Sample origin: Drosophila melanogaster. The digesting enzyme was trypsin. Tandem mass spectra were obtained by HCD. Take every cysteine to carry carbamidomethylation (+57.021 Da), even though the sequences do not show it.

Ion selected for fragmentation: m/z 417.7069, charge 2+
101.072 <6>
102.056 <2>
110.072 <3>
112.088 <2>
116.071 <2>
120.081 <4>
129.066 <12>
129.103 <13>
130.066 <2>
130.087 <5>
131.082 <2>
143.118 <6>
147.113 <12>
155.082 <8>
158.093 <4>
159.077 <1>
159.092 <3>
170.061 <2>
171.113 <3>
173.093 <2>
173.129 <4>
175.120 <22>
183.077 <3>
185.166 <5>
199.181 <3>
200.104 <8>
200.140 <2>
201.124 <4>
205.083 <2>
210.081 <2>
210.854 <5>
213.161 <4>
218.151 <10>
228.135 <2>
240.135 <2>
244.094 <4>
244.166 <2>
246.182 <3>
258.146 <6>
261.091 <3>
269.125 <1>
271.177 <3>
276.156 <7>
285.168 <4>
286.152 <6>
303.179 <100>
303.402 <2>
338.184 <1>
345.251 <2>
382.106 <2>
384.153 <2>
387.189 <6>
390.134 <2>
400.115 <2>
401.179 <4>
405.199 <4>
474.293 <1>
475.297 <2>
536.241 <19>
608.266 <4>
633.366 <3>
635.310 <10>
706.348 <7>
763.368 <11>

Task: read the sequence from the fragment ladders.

The neutral mass is 833.399 Da for the 2+ precursor at m/z 417.7069.

From the C-terminus, the y series, with water plus one proton (19.018) as its origin:
y1 147.113: +128.095 = K
y2 276.156: +129.043 = E
y3 405.199: +129.043 = E
y4 536.241: +131.042 = M
y5 635.310: +99.069 = V
y6 706.348: +71.038 = A
y7 763.368: +57.020 = G
What remains between the final y ion and the whole peptide (MH+)? 71.04 = A

We read the b series from the N-terminus, starting from a proton (1.007):
b(n) 129.066: +128.059 = tentatively Q, or A + G, order unknown
b(n) 200.104: +71.038 = A

The peptide assignment is AGAVMEEK, for which the calculated mass is 833.395 Da.

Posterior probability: 99%
Assignments: a2 101.072; immonium E 102.056; b2 129.066; y1-H2O 129.103; y1-NH3 130.087; y1 147.113; b3 200.104; GAV internal 228.135; y2-H2O 258.146; y2 276.156; y3-H2O 387.189; MEE internal 390.134; y3 405.199; y4 536.241; y5 635.310; y6 706.348; y7 763.368